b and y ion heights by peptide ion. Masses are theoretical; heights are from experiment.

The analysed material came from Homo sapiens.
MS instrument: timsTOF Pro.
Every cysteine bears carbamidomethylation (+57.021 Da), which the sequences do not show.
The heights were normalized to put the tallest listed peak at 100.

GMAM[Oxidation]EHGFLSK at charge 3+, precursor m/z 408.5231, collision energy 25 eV
234.145 : 86.4% [y2]
344.692 : 93.2% [y6 2+]
409.214 : 99.0% [y7 2+]
494.297 : 35.0% [y4]
551.319 : 62.2% [y5]
673.243 : 76.7% [b6]
688.378 : 68.9% [y6]
817.420 : 100.0% [y7]

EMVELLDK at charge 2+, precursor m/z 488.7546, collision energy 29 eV
261.090 : 54.9% [b2]
262.140 : 61.1% [y2]
375.224 : 100.0% [y3]
488.308 : 97.9% [y4]
716.419 : 57.6% [y6]
847.459 : 33.3% [y7]

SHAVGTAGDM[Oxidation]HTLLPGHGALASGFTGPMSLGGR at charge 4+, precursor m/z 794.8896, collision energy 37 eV
289.162 : 65.3% [y3]
296.135 : 74.0% [b3]
359.189 : 80.3% [y7 2+]
395.204 : 53.6% [b4]
489.278 : 66.9% [y5]
620.318 : 38.6% [y6]
624.310 : 18.9% [b7]
704.338 : 100.0% [b14 2+]
717.371 : 68.5% [y7]
774.393 : 45.7% [y8]
781.375 : 59.0% [b16 2+]
796.358 : 54.3% [b9]
808.404 : 56.7% [y17 2+]
875.440 : 56.7% [y9]
878.415 : 41.7% [b18 2+]
941.983 : 55.1% [y20 2+]
970.476 : 85.8% [b20 2+]
1049.049 : 58.3% [y22 2+]
1078.021 : 45.7% [b23 2+]
1166.562 : 65.3% [y12]
1237.599 : 40.9% [y13]

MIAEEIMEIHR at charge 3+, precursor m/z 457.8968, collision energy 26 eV
316.169 : 100.0% [b3]
425.262 : 42.3% [y3]
445.212 : 20.3% [b4]
464.239 : 17.9% [y7 2+]
554.305 : 41.5% [y4]
685.345 : 48.8% [y5]
798.429 : 72.4% [y6]

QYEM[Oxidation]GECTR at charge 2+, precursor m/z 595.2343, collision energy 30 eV
276.167 : 28.3% [y2]
292.129 : 47.5% [b2]
421.172 : 18.0% [b3]
436.197 : 11.5% [y3]
565.240 : 29.1% [y4]
622.261 : 100.0% [y5]
769.297 : 36.4% [y6]
898.339 : 38.7% [y7]

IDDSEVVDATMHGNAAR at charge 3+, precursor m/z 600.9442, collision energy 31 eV
313.162 : 61.3% [y6 2+]
344.145 : 41.2% [b3]
378.682 : 37.3% [y7 2+]
431.177 : 44.6% [b4]
464.725 : 100.0% [y9 2+]
488.258 : 59.8% [y5]
522.238 : 49.5% [y10 2+]
560.220 : 48.0% [b5]
571.772 : 52.4% [y11 2+]
621.306 : 66.2% [y12 2+]
625.316 : 52.9% [y6]
657.288 : 26.5% [b12 2+]
659.288 : 39.7% [b6]
685.828 : 13.7% [y13 2+]
729.344 : 40.2% [y14 2+]
756.357 : 43.1% [y7]
758.357 : 21.6% [b7]
778.338 : 36.3% [b15 2+]
786.857 : 62.7% [y15 2+]
844.371 : 49.5% [y16 2+]
857.405 : 56.4% [y8]
928.442 : 32.3% [y9]
1043.469 : 18.1% [y10]
1045.468 : 18.1% [b10]
1142.537 : 43.1% [y11]
1370.648 : 21.6% [y13]